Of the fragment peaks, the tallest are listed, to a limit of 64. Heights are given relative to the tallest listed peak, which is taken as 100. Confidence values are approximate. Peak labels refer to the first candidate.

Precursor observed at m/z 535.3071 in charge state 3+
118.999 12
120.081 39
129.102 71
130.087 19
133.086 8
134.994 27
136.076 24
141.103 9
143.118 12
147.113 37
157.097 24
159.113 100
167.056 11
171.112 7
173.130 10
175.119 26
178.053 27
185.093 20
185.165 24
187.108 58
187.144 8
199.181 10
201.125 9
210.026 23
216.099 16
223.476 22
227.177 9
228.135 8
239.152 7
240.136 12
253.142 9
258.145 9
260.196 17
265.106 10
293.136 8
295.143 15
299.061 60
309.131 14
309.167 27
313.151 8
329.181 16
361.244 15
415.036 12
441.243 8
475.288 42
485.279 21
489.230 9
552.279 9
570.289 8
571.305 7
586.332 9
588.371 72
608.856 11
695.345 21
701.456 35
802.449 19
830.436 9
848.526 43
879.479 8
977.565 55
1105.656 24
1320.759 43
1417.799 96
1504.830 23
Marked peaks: 147.113 is y1 +K, 260.196 is y2 +L, 361.244 is y3 +T, 475.288 is y4 +N, 588.371 is y5 +L, 701.456 is y6 +L, 848.526 is y7 +F, 977.565 is y8 +E, 1105.656 is y9 +K, 1320.759 is y11 +SQ, 1417.799 is y12 +P, 1504.830 is y13 +S, 187.108 is b2 +VS, 129.102 is y1-18, 130.087 is y1-17, 608.856 is y10-17^2, 159.113 is a2, 157.097 is internal SP-28, 185.093 is internal SP, 199.181 is internal LL-28, 216.099 is internal SQ, 227.177 is internal LL, 228.135 is internal LN, 240.136 is internal KE-18, 258.145 is internal KE, 295.143 is internal PSQ-18, 313.151 is internal PSQ, 329.181 is internal LNT, 441.243 is internal PSQK, 570.289 is internal PSQKE, 120.081 is imm. F
Top candidate: VSPSQKEFLLNTLK (secure, 99%)
Modifications: none
Calculated mass: 1602.8981 Da
Matched intensity: 65%
Bond coverage: 12 of 13
From protein: Endoplasmic reticulum transmembrane helix translocase (SPF1, P39986)
Protein positions: 792-805
Organism: Saccharomyces cerevisiae
Neutral mass: 1602.899 Da

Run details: Species listed for the study: Chlamydomonas reinhardtii and Saccharomyces cerevisiae. The study asks how the ER membrane protein Ema19 affects the fate of mitochondrial precursor proteins that fail to be imported in yeast. Sample details: material: cell lysate; medium: full medium with 2% glucose; extract: GFP-Trap co-immunoprecipitation, on-bead tryptic digest. The peptides come from proteins digested with trypsin. Which instrument? Q Exactive HF. Where isotope peaks gave a fragment's charge, it was converted to its singly charged m/z.